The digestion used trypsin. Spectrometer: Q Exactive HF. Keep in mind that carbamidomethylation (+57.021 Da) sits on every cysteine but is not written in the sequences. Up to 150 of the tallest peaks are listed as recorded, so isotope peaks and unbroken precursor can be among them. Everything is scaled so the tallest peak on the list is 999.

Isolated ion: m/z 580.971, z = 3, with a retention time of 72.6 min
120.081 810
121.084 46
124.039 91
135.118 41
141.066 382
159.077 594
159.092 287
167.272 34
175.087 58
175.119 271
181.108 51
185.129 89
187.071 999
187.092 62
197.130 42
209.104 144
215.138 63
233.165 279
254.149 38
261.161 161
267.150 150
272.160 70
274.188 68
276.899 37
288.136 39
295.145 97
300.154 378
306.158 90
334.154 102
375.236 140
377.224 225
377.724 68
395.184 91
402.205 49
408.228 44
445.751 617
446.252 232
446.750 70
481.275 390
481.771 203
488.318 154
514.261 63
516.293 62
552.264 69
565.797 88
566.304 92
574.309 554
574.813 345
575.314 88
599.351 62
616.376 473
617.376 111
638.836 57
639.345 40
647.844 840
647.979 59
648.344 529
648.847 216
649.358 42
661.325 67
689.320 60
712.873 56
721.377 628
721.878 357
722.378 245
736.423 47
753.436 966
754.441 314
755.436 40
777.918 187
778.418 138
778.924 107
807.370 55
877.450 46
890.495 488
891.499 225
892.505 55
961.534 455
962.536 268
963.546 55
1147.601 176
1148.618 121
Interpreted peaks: immonium F at 120.081 | immonium F 13C at 121.084 | a2 at 159.077 | immonium W at 159.092 | y1 at 175.119 | internal AH-CO at 181.108 | b2 at 187.071 | internal LT-H2O at 197.130 | internal AH at 209.104 | internal LT at 215.138 | internal LF-CO at 233.165 | internal LF at 261.161 | internal FF-CO at 267.150 | a3 at 272.160 | y2 at 274.188 | internal FF at 295.145 | b3 at 300.154 | internal FW-CO at 306.158 | internal FW at 334.154 | y3 at 375.236 | y6++ at 377.224 | y6++ 13C at 377.724 | internal WAH at 395.184 | internal LFF at 408.228 | y7++ at 445.751 | y7++ 13C at 446.252 | y7++ 13C2 at 446.750 | y8++ at 481.275 | y4 at 488.318 | internal FFWA at 552.264 | y9-NH3++ at 565.797 | y9-NH3++ 13C at 566.304 | y9++ at 574.309 | y9++ 13C at 574.813 | y9++ 13C2 at 575.314 | y5-NH3 at 599.351 | y5 at 616.376 | y5 13C at 617.376 | y10-H2O++ at 638.836 | y10++ at 647.844 | y10++ 13C at 648.344 | y10++ 13C2 at 648.847 | y11++ at 721.377 | y11++ 13C at 721.878 | y11++ 13C2 at 722.378 | y6 at 753.436 | y6 13C at 754.441 | y12++ at 777.918 | y12++ 13C at 778.418 | y12++ 13C2 at 778.924 | y7 at 890.495 | y7 13C at 891.499 | y7 13C2 at 892.505 | y8 at 961.534 | y8 13C at 962.536 | y8 13C2 at 963.546 | y9 at 1147.601
Peptide call: GELFFWAHHQLTVR
P(correct): 0.99
Monoisotopic mass: 1739.8896 Da
Explained intensity: 89%
Cleavages seen: 12 of 13